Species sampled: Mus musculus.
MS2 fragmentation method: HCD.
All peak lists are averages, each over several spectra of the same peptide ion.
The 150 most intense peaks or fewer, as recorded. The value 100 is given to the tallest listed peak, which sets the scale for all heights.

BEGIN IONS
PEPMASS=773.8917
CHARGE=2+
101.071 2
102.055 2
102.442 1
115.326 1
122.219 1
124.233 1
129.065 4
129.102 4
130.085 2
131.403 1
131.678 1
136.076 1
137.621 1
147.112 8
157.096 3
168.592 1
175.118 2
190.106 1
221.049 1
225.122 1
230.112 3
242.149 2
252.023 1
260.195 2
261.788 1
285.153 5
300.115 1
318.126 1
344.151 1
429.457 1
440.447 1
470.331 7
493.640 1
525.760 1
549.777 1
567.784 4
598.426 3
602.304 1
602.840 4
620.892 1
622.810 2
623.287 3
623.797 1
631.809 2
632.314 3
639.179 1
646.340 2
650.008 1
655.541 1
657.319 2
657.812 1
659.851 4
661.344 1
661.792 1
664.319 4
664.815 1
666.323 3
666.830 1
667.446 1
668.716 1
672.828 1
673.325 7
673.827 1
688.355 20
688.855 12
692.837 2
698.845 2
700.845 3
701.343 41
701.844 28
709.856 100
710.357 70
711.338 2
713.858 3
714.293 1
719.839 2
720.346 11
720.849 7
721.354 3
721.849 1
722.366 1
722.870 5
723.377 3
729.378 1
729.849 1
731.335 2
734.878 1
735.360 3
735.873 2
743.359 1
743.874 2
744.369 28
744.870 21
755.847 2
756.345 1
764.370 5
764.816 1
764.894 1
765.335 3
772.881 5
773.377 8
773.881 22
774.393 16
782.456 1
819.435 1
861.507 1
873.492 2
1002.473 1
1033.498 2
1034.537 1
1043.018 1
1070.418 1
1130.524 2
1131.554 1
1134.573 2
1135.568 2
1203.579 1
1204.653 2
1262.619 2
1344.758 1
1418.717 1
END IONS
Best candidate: KRQTWLWEEDR (0.95)
Elemental formula: C69H103N21O20 | Monoisotopic mass: 1545.7688 Da | Bonds covered: 5 of 10 | Source protein: Telomeric repeat-binding factor 1 (Terf1, P70371) | Position in protein: 366-376 | Residues whose order the peaks leave open: W5-D10
Peaks accounted for: 709.856 (y10^2); 710.357 (y10^2 isotope); 701.343 (y10-17^2); 701.844 (y10-17^2 isotope); 567.784 (y8^2); 632.314 (y9^2 isotope); 623.287 (y9-17^2); 700.845 (y10-18^2); 1134.573 (y8); 631.809 (y9^2); 1033.498 (y7); 101.071 (imm(Q)); 1135.568 (y8 isotope); 175.118 (y1); 1262.619 (y9); 622.810 (y9-18^2); 102.055 (imm(E)); 764.894 (prec-18^2); 1418.717 (y10); 623.797 (y9-17^2 isotope)